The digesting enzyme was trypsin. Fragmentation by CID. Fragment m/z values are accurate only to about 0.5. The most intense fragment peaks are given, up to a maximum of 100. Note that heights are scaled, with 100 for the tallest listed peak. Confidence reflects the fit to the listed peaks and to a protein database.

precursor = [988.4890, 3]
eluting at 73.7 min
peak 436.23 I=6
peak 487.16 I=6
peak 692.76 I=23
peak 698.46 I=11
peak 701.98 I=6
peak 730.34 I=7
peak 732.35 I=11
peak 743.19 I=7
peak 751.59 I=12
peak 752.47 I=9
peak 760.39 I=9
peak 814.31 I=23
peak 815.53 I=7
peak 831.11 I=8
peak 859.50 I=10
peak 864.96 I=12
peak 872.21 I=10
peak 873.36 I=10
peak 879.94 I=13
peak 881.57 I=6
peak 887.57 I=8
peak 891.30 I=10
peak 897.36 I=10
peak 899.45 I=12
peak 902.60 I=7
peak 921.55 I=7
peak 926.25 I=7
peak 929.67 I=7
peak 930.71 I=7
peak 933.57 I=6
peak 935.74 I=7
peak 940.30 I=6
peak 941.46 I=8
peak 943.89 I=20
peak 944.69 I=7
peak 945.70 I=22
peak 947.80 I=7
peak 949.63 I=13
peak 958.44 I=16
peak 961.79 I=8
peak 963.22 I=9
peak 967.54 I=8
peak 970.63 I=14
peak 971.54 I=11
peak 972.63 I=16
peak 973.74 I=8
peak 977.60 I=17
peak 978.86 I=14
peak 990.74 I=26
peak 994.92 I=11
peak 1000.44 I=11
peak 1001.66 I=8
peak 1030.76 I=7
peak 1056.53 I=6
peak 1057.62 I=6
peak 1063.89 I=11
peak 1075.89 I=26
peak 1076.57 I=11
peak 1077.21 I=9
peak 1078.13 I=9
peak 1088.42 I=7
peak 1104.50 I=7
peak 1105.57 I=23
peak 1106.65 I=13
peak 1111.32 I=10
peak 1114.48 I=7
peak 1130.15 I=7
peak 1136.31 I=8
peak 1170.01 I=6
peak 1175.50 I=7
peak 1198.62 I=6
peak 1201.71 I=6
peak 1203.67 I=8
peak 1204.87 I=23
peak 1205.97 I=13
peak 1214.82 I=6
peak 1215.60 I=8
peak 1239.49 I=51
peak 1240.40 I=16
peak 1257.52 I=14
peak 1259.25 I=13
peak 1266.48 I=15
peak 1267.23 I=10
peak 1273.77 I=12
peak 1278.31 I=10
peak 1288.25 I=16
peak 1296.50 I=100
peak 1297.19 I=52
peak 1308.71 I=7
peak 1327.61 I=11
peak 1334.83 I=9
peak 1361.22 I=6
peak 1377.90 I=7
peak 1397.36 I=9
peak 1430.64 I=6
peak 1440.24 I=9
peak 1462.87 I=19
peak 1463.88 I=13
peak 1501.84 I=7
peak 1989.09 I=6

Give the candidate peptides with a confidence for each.
YIGVPVEEIGYNQPAEVKYPTENPWA
Posterior probability: 99%
Close rivals: none found

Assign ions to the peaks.
y4 at 487.16; y7 at 814.31; y8 at 977.60; y9 at 1105.57; y10 at 1204.87; y13 at 1501.84; y13(2+) at 751.59; y22(2+) at 1266.48; b8 at 887.57; b10 at 1057.62; b12 at 1334.83; b13 at 1462.87; b13(2+) at 732.35; b19(2+) at 1075.89; b22(2+) at 1239.49; b23(2+) at 1296.50; a8 at 859.50; a9 at 972.63; y9 isotope at 1106.65; y10 isotope at 1205.97; b13 isotope at 1463.88